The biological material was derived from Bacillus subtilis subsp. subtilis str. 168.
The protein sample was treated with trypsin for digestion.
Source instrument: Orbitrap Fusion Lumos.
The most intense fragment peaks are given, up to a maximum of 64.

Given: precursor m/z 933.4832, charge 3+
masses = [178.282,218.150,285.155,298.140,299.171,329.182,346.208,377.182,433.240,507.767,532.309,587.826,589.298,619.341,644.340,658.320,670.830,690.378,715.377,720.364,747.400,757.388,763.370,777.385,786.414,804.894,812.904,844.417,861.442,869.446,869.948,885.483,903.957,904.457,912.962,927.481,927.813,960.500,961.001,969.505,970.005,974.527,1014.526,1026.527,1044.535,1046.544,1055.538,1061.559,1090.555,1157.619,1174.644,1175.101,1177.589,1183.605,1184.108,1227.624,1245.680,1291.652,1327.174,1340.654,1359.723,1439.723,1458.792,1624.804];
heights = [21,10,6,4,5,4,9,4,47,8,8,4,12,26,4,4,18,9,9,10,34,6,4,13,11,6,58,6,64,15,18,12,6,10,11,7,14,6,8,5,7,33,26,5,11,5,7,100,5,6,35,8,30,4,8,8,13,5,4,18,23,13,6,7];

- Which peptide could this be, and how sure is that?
  KPEAFAAAVEYYVNAISLNGASVSQAK
How sure: 99%

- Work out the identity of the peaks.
  218.150 y2 | 285.155 VNA internal | 298.140 PEA internal | 299.171 NAI internal | 329.182 y3-NH3 | 346.208 y3 | 377.182 YVN internal | 433.240 y4 | 507.767 b10 2+ | 532.309 y5 | 587.826 y12 2+ | 589.298 b11 2+ | 619.341 y6 | 644.340 b6 | 670.830 b12 2+ | 690.378 y7 | 715.377 b7 | 720.364 b13 2+ | 747.400 y8 | 777.385 b14 2+ | 786.414 b8 | 812.904 b15 2+ | 844.417 y9-NH3 | 861.442 y9 | 869.446 b16 2+ | 869.948 b16 2+ iso1 | 885.483 b9 | 903.957 b17-H2O 2+ | 904.457 b17-NH3 2+ | 912.962 b17 2+ | 927.481 parent-H2O 3+ | 927.813 parent-NH3 3+ | 960.500 b18-H2O 2+ | 961.001 b18-H2O 2+ iso1 | 969.505 b18 2+ | 970.005 b18 2+ iso1 | 974.527 y10 | 1014.526 b10 | 1026.527 b19 2+ | 1044.535 y11-NH3 | 1061.559 y11 | 1090.555 b21 2+ | 1157.619 y12-NH3 | 1174.644 y12 | 1175.101 b23-NH3 2+ | 1177.589 b11 | 1183.605 b23 2+ | 1184.108 b23 2+ iso1 | 1245.680 y13 | 1340.654 b12 | 1359.723 y14 | 1439.723 b13 | 1458.792 y15 | 1624.804 b15

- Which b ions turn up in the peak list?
  b6, b7, b8, b9, b10, b11, b12, b13, b14, b15, b16, b17, b18, b19, b21 and b23.

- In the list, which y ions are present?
  y2, y3, y4, y5, y6, y7, y8, y9, y10, y11, y12, y13, y14 and y15.